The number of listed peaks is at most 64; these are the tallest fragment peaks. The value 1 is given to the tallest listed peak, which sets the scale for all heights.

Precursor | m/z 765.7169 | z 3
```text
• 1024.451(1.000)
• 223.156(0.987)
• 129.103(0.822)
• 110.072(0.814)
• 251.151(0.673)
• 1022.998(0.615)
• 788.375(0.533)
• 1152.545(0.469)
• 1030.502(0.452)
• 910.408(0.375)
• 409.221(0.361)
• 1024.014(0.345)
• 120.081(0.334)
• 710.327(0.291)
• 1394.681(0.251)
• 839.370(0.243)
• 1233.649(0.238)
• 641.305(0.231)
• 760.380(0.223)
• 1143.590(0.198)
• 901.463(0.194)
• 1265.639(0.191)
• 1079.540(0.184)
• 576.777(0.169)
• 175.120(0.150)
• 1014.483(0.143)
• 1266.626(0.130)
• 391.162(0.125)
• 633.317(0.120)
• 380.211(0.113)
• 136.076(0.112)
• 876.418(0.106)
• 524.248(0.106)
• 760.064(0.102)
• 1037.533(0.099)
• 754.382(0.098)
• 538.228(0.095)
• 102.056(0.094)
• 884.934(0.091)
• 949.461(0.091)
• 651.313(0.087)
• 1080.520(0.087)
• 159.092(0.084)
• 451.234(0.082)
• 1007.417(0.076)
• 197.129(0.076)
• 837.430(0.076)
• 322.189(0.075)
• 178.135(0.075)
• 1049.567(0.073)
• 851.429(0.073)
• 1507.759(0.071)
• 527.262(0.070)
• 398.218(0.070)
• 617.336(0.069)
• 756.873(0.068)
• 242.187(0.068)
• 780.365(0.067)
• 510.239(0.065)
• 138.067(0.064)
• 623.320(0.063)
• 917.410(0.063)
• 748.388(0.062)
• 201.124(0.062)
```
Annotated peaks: 175.12 = y1+, 322.19 = y2+, 409.22 = y3+, 524.25 = y4+, 710.33 = y5+, 839.37 = y6+, 910.41 = y7+, 1024.45 = y8+, 1152.55 = y9+, 576.78 = y9++, 1265.64 = y10+, 633.32 = y10++, 1394.68 = y11+, 1507.76 = y12+, 754.38 = y12++, 884.93 = y14++, 949.46 = y15++, 1023.00 = y16++, 1079.54 = y17++, 251.15 = b2+, 398.22 = b3+, 527.26 = b4+, 641.31 = b5+, 788.38 = b6+, 901.46 = b7+, 451.23 = b7++, 1030.50 = b8+, 1143.59 = b9+, 1007.42 = y8-NH3+, 876.42 = y14-NH3++, 1014.48 = y16-NH3++, 380.21 = b3-H2O+, 223.16 = a2+, 760.38 = a6+, 242.19 = internal-IK, 391.16 = internal-FEN, 538.23 = internal-FENF, 102.06 = E immonium, 110.07 = H immonium, 120.08 = F immonium, 159.09 = W immonium
First choice: HIFENFIEIKNAEWDSFR
Assignment confidence: firm, 99%
Modified residues: none | Formula: C107H151N27O30 | Calculated monoisotopic mass: 2294.1120 Da | Precursor mass error: +7.3 ppm | Matched intensity: 78% | Backbone bonds with an ion: 17 of 17
Probably mixed in: HLLESWAKVPVSVEIASEFR (3+, m/z 766.42): 837.43 = b7+, 851.43 = y7+, 1037.53 = y9+, 1233.65 = y11+

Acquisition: The study's record names Nitratidesulfovibrio vulgaris str. Hildenborough and Methanococcus maripaludis S2. The sample: material: whole cells; medium: CCMA medium, anaerobic, 37 °C; time: stationary phase. The protein sample was treated with trypsin for digestion. Acquired on Orbitrap Exploris 480 with HCD.